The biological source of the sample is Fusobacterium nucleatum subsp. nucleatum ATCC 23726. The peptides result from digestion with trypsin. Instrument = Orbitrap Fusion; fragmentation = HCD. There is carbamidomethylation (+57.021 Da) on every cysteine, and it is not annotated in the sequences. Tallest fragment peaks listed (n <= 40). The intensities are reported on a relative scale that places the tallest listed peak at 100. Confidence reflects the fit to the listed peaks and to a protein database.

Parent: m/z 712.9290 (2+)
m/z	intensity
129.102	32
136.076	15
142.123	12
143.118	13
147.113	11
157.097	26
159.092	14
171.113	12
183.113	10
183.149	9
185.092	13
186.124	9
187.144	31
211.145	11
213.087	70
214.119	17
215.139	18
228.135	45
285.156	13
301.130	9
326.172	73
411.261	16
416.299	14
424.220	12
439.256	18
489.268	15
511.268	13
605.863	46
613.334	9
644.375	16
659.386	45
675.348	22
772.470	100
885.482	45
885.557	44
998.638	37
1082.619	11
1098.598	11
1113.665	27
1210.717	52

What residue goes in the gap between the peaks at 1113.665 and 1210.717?
Here the gap is 97.052, a match for proline (P) with its residue mass of 97.053.

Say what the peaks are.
[(147.113, "y1"), (416.299, "y3"), (659.386, "y5"), (772.470, "y6"), (885.557, "y7"), (998.638, "y8"), (1113.665, "y9"), (1210.717, "y10"), (605.863, "y10 2+"), (215.139, "b2"), (129.102, "y1-H2O"), (187.144, "a2"), (185.092, "internal-PD-CO"), (213.087, "internal-PD"), (326.172, "internal-PDL"), (439.256, "internal-PDLI")]

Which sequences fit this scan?
LTPDLILNELRK, 99%
Another precursor seems to contribute: GVAVNVPIWNLDK, 2+, precursor 712.90. Ions: b2 157.097, b3 228.135, y4 489.268, y5 675.348, y7 885.482, y9 1098.598